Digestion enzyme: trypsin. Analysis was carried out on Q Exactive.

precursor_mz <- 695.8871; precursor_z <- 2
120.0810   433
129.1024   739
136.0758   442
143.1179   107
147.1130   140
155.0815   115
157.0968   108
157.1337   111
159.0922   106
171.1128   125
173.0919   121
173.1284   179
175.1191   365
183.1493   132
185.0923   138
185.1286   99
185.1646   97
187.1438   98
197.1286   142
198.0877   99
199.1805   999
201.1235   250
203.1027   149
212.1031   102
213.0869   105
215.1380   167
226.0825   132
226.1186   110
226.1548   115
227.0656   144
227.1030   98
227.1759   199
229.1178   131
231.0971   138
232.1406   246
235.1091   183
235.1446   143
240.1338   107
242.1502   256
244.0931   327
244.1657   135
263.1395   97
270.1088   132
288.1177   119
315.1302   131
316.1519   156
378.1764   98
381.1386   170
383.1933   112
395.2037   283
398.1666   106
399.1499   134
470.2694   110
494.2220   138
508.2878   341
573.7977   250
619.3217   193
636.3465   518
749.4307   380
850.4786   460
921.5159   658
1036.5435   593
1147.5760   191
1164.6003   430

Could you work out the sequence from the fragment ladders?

The 2+ precursor ion, m/z 695.8871, has neutral mass 1389.760 Da.

y series, read from the C-terminus, starting from water plus a proton (19.018):
y1 175.1191: +156.1013 = R
y2 232.1406: +57.0215 = G
y3 395.2037: +163.0631 = Y
y4 508.2878: +113.0841 = L/I
y5 636.3465: +128.0587 = Q
y6 749.4307: +113.0842 = L/I
y7 850.4786: +101.0479 = T
y8 921.5159: +71.0373 = A
y9 1036.5435: +115.0276 = D
y10 1164.6003: +128.0568 = Q
From the final y ion to the whole peptide (MH+): 226.17 = a gap consistent with L/I + L/I

These singly charged ions give only part of the sequence: <gap 226.17>QDATLQLYGR. Read L as L or I.

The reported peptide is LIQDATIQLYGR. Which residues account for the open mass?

Gap 226.17 -> LI (226.168)
Peptide mass: 1389.762 Da (calculated).

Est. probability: 99%
Marked peaks:
m/z 136.08: imm(Y)
m/z 155.08: int(AT-H2O)
m/z 173.09: int(AT)
m/z 175.12: y1
m/z 187.14: int(TI-CO)
m/z 197.13: int(TI-H2O)
m/z 199.18: a2
m/z 215.14: int(TI)
m/z 227.18: b2
m/z 232.14: y2
m/z 242.15: int(IQ)
m/z 244.09: int(QD)
m/z 270.11: int(DAT-H2O)
m/z 288.12: int(DAT)
m/z 315.13: int(QDA)
m/z 378.18: y3-NH3
m/z 395.20: y3
m/z 508.29: y4
m/z 573.80: y10-H2O²⁺
m/z 619.32: y5-NH3
m/z 636.35: y5
m/z 749.43: y6
m/z 850.48: y7
m/z 921.52: y8
m/z 1036.54: y9
m/z 1147.58: y10-NH3
m/z 1164.60: y10